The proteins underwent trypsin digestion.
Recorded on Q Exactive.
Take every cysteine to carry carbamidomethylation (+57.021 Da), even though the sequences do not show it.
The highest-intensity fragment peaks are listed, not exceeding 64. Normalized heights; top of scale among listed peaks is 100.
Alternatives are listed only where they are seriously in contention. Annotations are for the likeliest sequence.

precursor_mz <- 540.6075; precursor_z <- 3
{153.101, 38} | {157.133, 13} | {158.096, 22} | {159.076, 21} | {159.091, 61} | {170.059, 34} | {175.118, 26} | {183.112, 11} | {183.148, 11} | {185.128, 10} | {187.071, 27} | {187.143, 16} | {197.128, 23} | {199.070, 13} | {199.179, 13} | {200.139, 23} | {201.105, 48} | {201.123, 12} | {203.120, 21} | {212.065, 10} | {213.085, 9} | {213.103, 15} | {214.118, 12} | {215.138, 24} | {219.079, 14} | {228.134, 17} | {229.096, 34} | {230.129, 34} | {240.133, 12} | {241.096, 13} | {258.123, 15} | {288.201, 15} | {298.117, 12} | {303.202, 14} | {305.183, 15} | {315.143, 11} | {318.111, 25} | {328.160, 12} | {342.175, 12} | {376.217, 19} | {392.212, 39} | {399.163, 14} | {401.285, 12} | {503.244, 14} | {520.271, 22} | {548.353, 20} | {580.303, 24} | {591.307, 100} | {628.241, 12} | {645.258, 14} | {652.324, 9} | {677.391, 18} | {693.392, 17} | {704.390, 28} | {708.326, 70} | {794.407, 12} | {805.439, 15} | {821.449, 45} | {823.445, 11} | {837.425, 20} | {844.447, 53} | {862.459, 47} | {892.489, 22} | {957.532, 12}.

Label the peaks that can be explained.
y3 +GTK 305.183, y4 +S 392.212, y5 +Q 520.271, y6 +A 591.307, y7 +I 704.390, y8 +T 805.439, y9 +G 862.459, b2 +AD 187.071, b3 +M 318.111, b6 +VNN 645.258, y5-17 503.244, y9-18 844.447, y10-18 957.532, b6-17 628.241, a2 159.076, internal VNN 328.160, internal NNL 342.175

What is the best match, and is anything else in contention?
ADMVNNLGTIAQSGTK
Estimated confidence: near certain, 99%

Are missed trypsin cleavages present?
Missed sites: 0.

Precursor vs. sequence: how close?
Error in ppm: +1.4 (calculated m/z 540.6068).

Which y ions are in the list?
y3, y4, y5, y6, y7, y8 and y9.